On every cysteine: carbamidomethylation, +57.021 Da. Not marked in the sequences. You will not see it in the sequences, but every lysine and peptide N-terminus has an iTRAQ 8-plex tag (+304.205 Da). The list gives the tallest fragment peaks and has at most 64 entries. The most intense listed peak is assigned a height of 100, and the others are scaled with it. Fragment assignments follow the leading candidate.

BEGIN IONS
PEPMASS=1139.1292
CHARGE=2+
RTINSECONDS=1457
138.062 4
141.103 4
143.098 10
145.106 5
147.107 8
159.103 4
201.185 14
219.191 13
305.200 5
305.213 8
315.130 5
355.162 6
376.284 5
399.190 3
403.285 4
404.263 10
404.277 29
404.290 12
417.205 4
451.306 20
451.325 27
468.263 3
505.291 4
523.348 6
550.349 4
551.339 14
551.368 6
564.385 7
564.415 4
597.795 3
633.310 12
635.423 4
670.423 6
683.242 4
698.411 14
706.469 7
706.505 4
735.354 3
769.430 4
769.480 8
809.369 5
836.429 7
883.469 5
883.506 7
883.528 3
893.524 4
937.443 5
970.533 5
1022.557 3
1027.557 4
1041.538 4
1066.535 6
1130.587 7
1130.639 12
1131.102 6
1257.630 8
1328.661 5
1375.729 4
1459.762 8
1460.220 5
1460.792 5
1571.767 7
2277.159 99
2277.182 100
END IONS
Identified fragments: a1 (376.284), b1 (404.277), y1 (451.325), a2 (523.348), b2 (551.339), y3 (635.423), a3 (670.423), b3 (698.411), y4 (706.469), b5 (883.506), b6 (970.533), b7 (1027.557), p-NH3²⁺ (1130.587), b9 (1257.630), b10 (1328.661), b12 (1571.767)
Match: VFFANSGTEANEAAIK
Posterior probability: 99%
Lower-ranked matches: none
PTMs: only the fixed ones
Chemical formula: C88[13C]14H161N25[15N]2O31
Theoretical neutral mass: 2276.2262 Da
Explained intensity: 24%
Cleavages seen: 11 of 15
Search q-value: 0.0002
Protein's organism: Arachis hypogaea
Measured neutral mass: 2276.244 Da

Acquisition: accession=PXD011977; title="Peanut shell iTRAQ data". The sample is from Arachis hypogaea. Conditions of this sample: run type: fraction series; material: shell; extract: high-pH reversed-phase peptide fraction; itraq channels: mixed treatment conditions. Digest: trypsin. Acquisition was done on TripleTOF 5600.